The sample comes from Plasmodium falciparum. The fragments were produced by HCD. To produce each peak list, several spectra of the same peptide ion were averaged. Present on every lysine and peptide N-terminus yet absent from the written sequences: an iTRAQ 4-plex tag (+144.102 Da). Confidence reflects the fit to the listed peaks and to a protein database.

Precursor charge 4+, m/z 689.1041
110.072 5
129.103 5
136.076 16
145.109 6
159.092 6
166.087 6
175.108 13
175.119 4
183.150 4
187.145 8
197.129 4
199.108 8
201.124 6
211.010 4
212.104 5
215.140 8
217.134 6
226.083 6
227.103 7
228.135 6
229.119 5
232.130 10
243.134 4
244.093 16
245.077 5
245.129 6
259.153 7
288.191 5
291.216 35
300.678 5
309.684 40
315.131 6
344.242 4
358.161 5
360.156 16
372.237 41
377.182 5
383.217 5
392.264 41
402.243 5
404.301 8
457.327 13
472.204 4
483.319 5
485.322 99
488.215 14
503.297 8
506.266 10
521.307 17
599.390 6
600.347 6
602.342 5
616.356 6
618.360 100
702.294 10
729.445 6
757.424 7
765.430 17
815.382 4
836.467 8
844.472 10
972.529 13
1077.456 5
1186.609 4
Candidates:
- NLIPFDQMTIEDLNEAFPETK (confidence 0.99)
PTMs: only the fixed ones
Calculated monoisotopic mass: 2752.3873 Da
Share of listed intensity explained: 79%
Ions assigned:
110.072 5 unknown
129.103 5 unknown
136.076 16 unknown
145.109 6 whole tag
159.092 6 unknown
166.087 6 unknown
175.108 13 unknown
175.119 4 unknown
183.150 4 unknown
187.145 8 int(TI-28)
197.129 4 int(TI-18)
199.108 8 int(PE-28)
201.124 6 int(DL-28)
211.010 4 unknown
212.104 5 unknown
215.140 8 int(TI)
217.134 6 int(PF-28)
226.083 6 unknown
227.103 7 int(PE)
228.135 6 int(LN)
229.119 5 int(DL)
232.130 10 unknown
243.134 4 int(IE)
244.093 16 int(DQ)
245.077 5 int(ED)
245.129 6 int(PF)
259.153 7 b1
288.191 5 unknown
291.216 35 y1
300.678 5 y4-18(2+)
309.684 40 y4(2+)
315.131 6 int(NEA)
344.242 4 a2
358.161 5 int(IED)
360.156 16 int(PFD)
372.237 41 b2
377.182 5 unknown
383.217 5 y5(2+)
392.264 41 y2
402.243 5 unknown
404.301 8 unknown
457.327 13 a3
472.204 4 int(EDLN)
483.319 5 unknown
485.322 99 b3
488.215 14 int(PFDQ)
503.297 8 y3-18
506.266 10 unknown
521.307 17 y3
599.390 6 unknown
600.347 6 y4-18
602.342 5 unknown
616.356 6 unknown
618.360 100 y4
702.294 10 unknown
729.445 6 b5
757.424 7 unknown
765.430 17 y5
815.382 4 unknown
836.467 8 y6
844.472 10 b6
972.529 13 b7
1077.456 5 unknown
1186.609 4 b9-18